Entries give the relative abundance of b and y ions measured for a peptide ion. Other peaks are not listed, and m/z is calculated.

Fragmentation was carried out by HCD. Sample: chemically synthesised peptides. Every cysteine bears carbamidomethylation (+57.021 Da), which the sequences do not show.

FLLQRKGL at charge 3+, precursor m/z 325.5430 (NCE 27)
132.102	26	y1
189.123	36	y2
237.163	4	y4^2+
261.160	30	b2
301.193	193	y5^2+
317.218	25	y3
357.735	999	y6^2+
414.277	615	y7^2+
422.264	5	b7^2+
473.319	100	y4
601.378	657	y5
714.462	213	y6

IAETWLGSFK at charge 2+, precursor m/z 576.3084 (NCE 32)
147.113	82	y1
185.128	999	b2
294.181	111	y2
314.171	142	b3
369.203	23	y6^2+
381.213	141	y3
415.219	50	b4
419.727	20	y7^2+
438.235	633	y4
484.248	20	y8^2+
519.766	4	y9^2+
551.319	406	y5
601.298	26	b5
714.382	2	b6
737.398	325	y6
838.446	466	y7
967.488	795	y8
1038.526	679	y9

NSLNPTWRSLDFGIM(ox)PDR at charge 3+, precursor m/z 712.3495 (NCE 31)
175.119	207	y1
202.082	346	b2
315.166	357	b3
324.163	13	y5^2+
387.199	127	y3
426.208	12	y7^2+
429.209	91	b4
534.234	84	y4
647.318	39	y5
661.830	52	y11^2+
704.340	123	y6
716.354	14	b12^2+
754.869	45	y12^2+
805.393	71	y13^2+
851.408	220	y7
853.920	999	y14^2+
910.941	490	y15^2+
966.435	62	y8
967.483	218	y16^2+

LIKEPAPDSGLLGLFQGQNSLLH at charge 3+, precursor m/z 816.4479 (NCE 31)
156.077	508	y1
227.175	183	b2
269.161	353	y2
355.270	51	b3
382.245	95	y3
448.733	80	y8^2+
469.277	183	y4
484.313	284	b4
504.772	204	b10^2+
522.267	160	y9^2+
561.314	100	b11^2+
578.809	24	y10^2+
583.320	403	y5
617.856	43	b12^2+
646.366	181	b13^2+
652.403	204	b6
663.862	44	y12^2+
702.909	52	b14^2+
711.378	97	y6
768.400	999	y7
864.483	44	b8
896.458	323	y8
898.471	75	y17^2+
951.515	29	b9
982.515	42	y19^2+
1008.536	502	b10
1043.527	700	y9
1111.084	24	y21^2+
1121.620	339	b11
1156.611	120	y10
1213.632	550	y11
1234.704	78	b12
1291.726	221	b13
1326.716	133	y12
1404.810	93	b14
1551.878	51	b15